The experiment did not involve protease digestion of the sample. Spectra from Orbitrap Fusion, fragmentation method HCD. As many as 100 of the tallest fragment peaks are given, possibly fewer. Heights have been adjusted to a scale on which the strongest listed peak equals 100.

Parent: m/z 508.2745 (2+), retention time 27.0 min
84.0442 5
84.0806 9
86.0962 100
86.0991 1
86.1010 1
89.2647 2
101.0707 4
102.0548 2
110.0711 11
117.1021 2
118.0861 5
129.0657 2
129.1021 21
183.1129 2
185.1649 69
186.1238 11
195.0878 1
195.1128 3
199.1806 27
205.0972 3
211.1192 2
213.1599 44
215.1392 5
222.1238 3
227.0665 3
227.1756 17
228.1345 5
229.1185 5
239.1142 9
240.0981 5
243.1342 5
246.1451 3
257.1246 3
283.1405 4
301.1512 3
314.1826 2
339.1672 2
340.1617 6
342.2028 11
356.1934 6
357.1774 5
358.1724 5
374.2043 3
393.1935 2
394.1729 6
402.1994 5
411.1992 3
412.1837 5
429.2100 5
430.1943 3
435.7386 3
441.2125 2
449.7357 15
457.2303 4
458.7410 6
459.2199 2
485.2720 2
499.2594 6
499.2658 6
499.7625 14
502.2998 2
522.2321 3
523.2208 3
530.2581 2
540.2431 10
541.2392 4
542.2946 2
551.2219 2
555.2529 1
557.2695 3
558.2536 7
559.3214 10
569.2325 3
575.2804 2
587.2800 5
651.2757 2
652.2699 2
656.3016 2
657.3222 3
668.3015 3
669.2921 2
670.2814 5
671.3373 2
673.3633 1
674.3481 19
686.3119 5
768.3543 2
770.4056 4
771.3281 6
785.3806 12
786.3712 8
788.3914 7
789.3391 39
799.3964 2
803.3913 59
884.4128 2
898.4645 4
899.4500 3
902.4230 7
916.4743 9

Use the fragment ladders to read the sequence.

The neutral mass calculated from the precursor m/z 508.2745 and charge 2+ is 1014.534 Da.

y series | from C-terminus | start H2O + H+ (19.018):
y1 118.0861: +99.0683 = V
y2 246.1451: +128.0590 = Q
y3 374.2043: +128.0592 = Q
y4 502.2998: +128.0955 = K
y5 559.3214: +57.0216 = G
y6 674.3481: +115.0267 = D
y7 803.3913: +129.0432 = E
y8 916.4743: +113.0830 = L/I
Intact peptide (MH+) less the final y ion: 99.07 = V

The b series goes from the N-terminus, and its starting value is a proton (1.007):
b2 213.1599: +212.1526 = a gap that could be L/I + V
b3 342.2028: +129.0429 = E
b4 457.2303: +115.0275 = D
b 770.4056: +313.1753 = residues left unassigned
b 898.4645: +128.0589 = Q
End of the b ladder to MH+ - H2O: 99.07 = V

Matched peptide: VLEDGKQQV. Calculated mass: 1014.535 Da. These steps cannot tell L from I.

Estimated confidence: high
Peak annotations:
m/z 118.09: y1
m/z 246.15: y2
m/z 374.20: y3
m/z 502.30: y4
m/z 559.32: y5
m/z 674.35: y6
m/z 803.39: y7
m/z 402.20: y7++
m/z 916.47: y8
m/z 458.74: y8++
m/z 213.16: b2
m/z 342.20: b3
m/z 457.23: b4
m/z 770.41: b7
m/z 898.46: b8
m/z 449.74: b8++
m/z 228.13: y2-H2O
m/z 229.12: y2-NH3
m/z 356.19: y3-H2O
m/z 357.18: y3-NH3
m/z 485.27: y4-NH3
m/z 542.29: y5-NH3
m/z 657.32: y6-NH3
m/z 785.38: y7-H2O
m/z 786.37: y7-NH3
m/z 393.19: y7-H2O++
m/z 899.45: y8-NH3
m/z 185.16: a2
m/z 499.27: prec-H2O++
m/z 499.76: prec-NH3++
m/z 186.12: internal GK
m/z 215.14: internal LE-CO
m/z 243.13: internal LE
m/z 257.12: internal QQ
m/z 301.15: internal DGK
m/z 314.18: internal GKQ
m/z 429.21: internal DGKQ
m/z 430.19: internal EDGK
m/z 84.04: imm E-H2O
m/z 84.08: imm K-NH3
m/z 86.10: imm L/I
m/z 101.07: imm Q
m/z 102.05: imm E
Likely also present: ILDSGATHTT, 2+, precursor 508.26. Ions: b2 227.18, y3 358.17, y4 459.22, y5 530.26, y6 587.28, y8 789.34, y9 902.42